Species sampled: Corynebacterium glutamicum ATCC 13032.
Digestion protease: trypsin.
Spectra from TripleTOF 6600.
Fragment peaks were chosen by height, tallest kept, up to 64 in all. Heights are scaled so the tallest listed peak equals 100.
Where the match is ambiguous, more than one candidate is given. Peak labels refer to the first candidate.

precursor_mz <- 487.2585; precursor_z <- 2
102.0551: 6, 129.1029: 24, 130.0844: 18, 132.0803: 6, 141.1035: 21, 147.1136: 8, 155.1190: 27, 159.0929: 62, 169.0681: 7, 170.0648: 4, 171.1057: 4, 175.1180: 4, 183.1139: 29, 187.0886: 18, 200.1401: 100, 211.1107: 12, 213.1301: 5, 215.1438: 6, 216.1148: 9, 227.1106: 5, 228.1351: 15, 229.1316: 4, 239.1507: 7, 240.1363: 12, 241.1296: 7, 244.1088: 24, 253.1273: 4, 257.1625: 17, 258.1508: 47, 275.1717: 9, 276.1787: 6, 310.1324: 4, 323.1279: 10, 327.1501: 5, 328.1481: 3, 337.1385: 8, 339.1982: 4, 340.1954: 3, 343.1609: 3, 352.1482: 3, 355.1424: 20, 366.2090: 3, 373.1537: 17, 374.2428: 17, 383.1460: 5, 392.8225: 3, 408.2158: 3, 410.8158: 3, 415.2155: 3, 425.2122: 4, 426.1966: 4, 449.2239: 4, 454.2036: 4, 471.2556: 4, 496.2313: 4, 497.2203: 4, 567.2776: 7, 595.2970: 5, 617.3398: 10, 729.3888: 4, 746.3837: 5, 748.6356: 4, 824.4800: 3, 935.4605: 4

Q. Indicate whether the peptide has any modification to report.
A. No, nothing to report.

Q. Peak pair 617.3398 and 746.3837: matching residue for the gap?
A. The residue mass of glutamate (E) is 129.0426, which matches the gap of 129.0439.

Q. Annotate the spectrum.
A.
mz,ion
147.1136,y1
275.1717,y2
374.2428,y3
617.3398,y5
746.3837,y6
228.1351,b2
129.1029,y1-H2O
130.0844,y1-NH3
257.1625,y2-H2O
211.1107,b2-NH3
200.1401,a2
355.1424,EGW-H2O internal
373.1537,EGW internal
102.0551,immonium E
159.0929,immonium W

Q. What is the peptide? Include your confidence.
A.
1) NIEGWVQK (confidence 98%)

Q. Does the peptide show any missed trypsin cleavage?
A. No.

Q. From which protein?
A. Bifunctional protein GlmU (glmU, Q8NRU8), residues 456 to 463.

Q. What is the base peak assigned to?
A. The peak at m/z 200.1401 is a2: the first 2 residues (NI), charge 1+, minus CO.